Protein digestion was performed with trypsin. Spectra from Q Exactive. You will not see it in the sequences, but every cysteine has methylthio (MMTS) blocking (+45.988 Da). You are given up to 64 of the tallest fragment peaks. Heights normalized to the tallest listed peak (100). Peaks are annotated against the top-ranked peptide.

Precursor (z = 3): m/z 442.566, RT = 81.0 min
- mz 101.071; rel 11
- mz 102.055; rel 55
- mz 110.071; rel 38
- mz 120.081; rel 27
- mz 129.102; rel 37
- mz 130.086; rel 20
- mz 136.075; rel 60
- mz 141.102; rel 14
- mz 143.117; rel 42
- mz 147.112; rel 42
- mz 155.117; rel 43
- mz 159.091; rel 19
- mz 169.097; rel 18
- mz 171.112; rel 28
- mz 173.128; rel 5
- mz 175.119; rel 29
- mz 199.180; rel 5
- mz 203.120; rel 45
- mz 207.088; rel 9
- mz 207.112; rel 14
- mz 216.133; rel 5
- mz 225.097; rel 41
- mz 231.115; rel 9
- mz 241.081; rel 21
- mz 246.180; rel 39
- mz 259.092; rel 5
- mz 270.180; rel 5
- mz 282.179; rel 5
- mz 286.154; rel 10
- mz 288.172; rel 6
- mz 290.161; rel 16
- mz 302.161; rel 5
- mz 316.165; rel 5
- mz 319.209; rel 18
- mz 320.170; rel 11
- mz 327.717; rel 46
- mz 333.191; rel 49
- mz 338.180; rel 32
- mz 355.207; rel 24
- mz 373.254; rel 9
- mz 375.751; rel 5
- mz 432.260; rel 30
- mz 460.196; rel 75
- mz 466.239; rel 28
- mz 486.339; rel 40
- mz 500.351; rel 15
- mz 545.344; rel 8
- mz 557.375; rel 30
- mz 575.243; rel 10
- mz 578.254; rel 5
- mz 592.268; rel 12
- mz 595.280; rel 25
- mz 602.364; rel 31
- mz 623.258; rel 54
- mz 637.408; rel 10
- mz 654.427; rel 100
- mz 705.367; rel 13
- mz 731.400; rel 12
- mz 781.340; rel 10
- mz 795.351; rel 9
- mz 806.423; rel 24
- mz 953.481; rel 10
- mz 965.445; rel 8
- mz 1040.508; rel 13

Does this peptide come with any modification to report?
Nope.

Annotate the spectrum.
{"y1+": 147.112, "y2+": 333.191, "y3+": 432.260, "y4+": 545.344, "y5+": 602.364, "y6+": 731.400, "b2+": 225.097, "b3+": 338.180, "b4+": 466.239, "b5+": 595.280, "b7+": 781.340, "y1-H2O+": 129.102, "y1-NH3+": 130.086, "y2-NH3+": 316.165, "b2-H2O+": 207.088, "b3-H2O+": 320.170, "b5-NH3+": 578.254, "internal GLV": 270.180, "immonium Q": 101.071, "immonium E": 102.055, "immonium H": 110.071, "immonium W": 159.091}

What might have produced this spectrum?
HSIQEEGLVWK, 0.99
Further peaks fit a co-eluting peptide: VMPAIVVR (2+), giving y1+ 175.119, b2+ 231.115, y3+ 373.254, y4+ 486.339, y5+ 557.375, y6+ 654.427